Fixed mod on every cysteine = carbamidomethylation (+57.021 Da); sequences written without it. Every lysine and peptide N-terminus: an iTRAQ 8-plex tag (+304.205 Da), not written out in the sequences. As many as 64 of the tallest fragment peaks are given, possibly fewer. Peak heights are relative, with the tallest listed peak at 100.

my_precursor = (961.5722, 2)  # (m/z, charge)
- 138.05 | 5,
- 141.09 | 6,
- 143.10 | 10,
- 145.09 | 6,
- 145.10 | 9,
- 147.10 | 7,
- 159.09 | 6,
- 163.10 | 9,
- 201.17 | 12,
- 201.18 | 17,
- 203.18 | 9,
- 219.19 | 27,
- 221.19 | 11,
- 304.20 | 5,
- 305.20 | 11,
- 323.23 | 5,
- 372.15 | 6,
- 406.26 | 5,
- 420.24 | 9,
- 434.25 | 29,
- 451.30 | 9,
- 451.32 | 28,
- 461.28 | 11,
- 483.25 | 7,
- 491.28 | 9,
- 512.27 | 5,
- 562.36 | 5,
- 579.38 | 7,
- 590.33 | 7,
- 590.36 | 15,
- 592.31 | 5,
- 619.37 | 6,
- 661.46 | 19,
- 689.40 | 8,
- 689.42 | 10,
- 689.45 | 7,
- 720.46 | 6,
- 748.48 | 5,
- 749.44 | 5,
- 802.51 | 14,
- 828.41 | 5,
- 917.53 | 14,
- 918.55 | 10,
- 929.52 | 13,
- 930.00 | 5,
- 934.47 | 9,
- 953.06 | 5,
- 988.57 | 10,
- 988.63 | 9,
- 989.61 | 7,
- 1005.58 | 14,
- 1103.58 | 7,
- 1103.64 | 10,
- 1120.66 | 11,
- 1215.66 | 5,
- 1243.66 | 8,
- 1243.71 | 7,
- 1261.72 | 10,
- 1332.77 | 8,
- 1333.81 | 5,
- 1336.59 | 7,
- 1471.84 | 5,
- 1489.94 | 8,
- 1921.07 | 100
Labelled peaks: 451.32 -> y1 | 661.46 -> y3 | 748.48 -> y4 | 1005.58 -> y7 | 1332.77 -> y10 | 434.25 -> b1 | 491.28 -> b2 | 689.42 -> b4 | 917.53 -> b6 | 1103.58 -> b8 | 988.57 -> y7-17 | 1471.84 -> y12-17 | 1243.66 -> b10-18 | 406.26 -> a1 | 562.36 -> a3 | 953.06 -> prec-17^2+
Ranked matches:
1. EGVVIDGEASPLK, confident
Mods: only the fixed ones; Formula: C71[13C]14H144N20[15N]2O27; Explained intensity: 26%; Bond coverage: 9 of 12; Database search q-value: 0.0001; Organism: Arachis hypogaea; Neutral mass: 1921.130 Da; Order not shown by the fragments: I5-D6, G7-E8, P11-L12

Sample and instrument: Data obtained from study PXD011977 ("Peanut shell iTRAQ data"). The sample was prepared from Arachis hypogaea. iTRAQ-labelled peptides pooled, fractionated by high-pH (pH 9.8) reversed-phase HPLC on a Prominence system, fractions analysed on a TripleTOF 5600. Enzymatic digestion was performed using trypsin. The instrument in this experiment was TripleTOF 5600.